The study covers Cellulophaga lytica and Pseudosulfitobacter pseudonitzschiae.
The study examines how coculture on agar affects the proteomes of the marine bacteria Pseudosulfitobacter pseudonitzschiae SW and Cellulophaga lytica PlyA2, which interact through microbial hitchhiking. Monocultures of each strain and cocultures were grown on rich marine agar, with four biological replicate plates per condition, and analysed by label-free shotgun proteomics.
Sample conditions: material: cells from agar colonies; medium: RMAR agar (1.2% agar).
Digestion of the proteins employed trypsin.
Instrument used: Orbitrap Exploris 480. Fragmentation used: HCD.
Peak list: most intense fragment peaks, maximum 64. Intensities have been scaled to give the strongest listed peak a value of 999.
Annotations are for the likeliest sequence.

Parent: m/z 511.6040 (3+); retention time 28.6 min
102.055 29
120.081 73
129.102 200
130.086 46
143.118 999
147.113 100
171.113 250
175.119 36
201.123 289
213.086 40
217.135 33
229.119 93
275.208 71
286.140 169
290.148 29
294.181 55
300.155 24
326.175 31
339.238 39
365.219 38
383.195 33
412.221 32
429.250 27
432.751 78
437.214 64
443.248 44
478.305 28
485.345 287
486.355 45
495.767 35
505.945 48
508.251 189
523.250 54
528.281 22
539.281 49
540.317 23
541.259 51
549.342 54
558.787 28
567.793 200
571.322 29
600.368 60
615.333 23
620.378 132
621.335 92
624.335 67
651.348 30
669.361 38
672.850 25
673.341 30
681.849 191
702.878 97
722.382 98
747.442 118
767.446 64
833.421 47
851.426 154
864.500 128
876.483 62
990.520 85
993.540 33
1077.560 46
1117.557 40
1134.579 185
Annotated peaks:
y1 +K: 147.11
y2 +K: 275.21
y4 +PI: 485.35
y5 +D: 600.37
y6 +F: 747.44
y7 +E: 876.48
y8 +N: 990.52
y8(2+): 495.77
y9 +S: 1077.56
y9(2+): 539.28
y10 +G: 1134.58
y10(2+): 567.79
y11(2+) +L: 624.34
y12(2+) +D: 681.85
b2 +GI: 171.11
b3 +D: 286.14
y1-18: 129.10
y1-17: 130.09
y6-18(2+): 365.22
y10-17: 1117.56
y10-18(2+): 558.79
y11-18(2+): 615.33
y12-18(2+): 672.85
y12-17(2+): 673.34
a2: 143.12
int. ID-28: 201.12
int. DP: 213.09
int. ID: 229.12
int. PIK: 339.24
imm(E): 102.06
imm(F): 120.08
Assignment: GIDLGSNEFDPIKK (firm)
Modifications: none
Calculated monoisotopic mass: 1531.7882 Da
Precursor mass error: +1.3 ppm
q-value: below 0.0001
Protein: Peptidase M14 carboxypeptidase A (Celly_0132, F0RG07)
Position in protein: 591-604
Neutral mass: 1531.790 Da
Order not fixed by the main ion series: G1-I2, P11-I12
Another precursor seems to contribute: KPDAKEPFAALAFK [z=3] - y2 294.18, b4 412.22, y4 478.31, b5 540.32, y5 549.34, y6 620.38, b6 669.36, y7 767.45, y8 864.50, y9 993.54